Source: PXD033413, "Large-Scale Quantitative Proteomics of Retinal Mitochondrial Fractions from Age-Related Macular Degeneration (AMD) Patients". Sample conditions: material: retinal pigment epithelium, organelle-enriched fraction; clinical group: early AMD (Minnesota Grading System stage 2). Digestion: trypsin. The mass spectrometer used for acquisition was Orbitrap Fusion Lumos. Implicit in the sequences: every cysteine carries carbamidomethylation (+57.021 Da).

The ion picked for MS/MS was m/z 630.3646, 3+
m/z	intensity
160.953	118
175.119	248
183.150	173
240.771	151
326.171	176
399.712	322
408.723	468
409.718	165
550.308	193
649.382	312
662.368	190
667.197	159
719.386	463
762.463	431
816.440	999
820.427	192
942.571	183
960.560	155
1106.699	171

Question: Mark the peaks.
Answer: 816.440: y(7) | 408.723: y(7)^2 | 719.386: y(6) | 762.463: b(6) | 399.712: y(7)-H2O^2 | 649.382: b(5) | 175.119: y(1) | 550.308: b(4) | 662.368: y(5) | 942.571: b(8)-H2O | 960.560: b(8)

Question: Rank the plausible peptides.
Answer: LWLHVLPTLPGTLCLR
Probability correct: 0.99

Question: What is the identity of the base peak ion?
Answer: mz=816.440; ion=y(7); description=the last 7 residues (PGTLCLR), charge 1+